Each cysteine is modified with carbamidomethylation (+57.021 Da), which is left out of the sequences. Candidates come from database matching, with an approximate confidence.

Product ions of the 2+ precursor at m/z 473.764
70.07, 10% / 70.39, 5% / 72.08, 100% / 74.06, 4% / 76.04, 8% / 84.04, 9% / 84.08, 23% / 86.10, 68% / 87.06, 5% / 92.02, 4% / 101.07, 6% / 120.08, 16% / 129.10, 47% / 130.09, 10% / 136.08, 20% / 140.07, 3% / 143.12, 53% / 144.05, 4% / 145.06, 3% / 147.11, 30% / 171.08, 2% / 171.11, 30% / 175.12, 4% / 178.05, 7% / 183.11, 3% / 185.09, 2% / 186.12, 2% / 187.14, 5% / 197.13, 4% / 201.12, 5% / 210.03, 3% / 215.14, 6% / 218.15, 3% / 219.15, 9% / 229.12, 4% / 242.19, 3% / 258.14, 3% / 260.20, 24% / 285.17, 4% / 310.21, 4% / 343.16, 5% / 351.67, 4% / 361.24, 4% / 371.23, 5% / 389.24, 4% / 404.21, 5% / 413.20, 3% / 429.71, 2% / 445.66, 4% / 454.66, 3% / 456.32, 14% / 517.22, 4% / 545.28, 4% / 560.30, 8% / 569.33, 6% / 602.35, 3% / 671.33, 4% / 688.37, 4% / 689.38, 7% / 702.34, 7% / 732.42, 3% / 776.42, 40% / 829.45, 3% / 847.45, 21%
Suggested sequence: VASSNVEIK
Posterior probability: 99%
Alternative assignments: none in contention
Elemental formula: C40H71N11O15 | Monoisotopic mass: 945.5131 Da | Share of listed intensity explained: 69% | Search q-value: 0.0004 | Source protein: Lipoprotein (SAMN05444388_10877, A0A1M5RB19) | Order taken from the database: N5-V6
Annotated peaks:
72.08	imm V
84.04	imm E-H2O
84.08	imm K-NH3
86.10	imm L/I
87.06	imm N
129.10	y1-H2O
130.09	y1-NH3
143.12	a2
147.11	y1
171.11	b2
201.12	int(VE-CO)
229.12	int(VE)
242.19	y2-H2O
258.14	b3
260.20	y2
343.16	int(NVE)
371.23	y3-H2O
389.24	y3
602.35	y5
689.38	y6
776.42	y7
829.45	y8-H2O
847.45	y8

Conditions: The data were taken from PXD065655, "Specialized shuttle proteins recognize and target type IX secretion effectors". Taxonomy: Flavobacterium johnsoniae. Conditions of this sample: strain: CJ1827 (streptomycin-resistant derivative of ATCC 17061); material: cell lysate; medium: Casitone Yeast Extract (CYE); extract: anti-GFP co-immunoprecipitation after DSSO cross-linking. The protease used was trypsin. The peptides were measured on Q Exactive Plus. Fragment m/z values are singly charged equivalents where a charge could be assigned, and as recorded otherwise.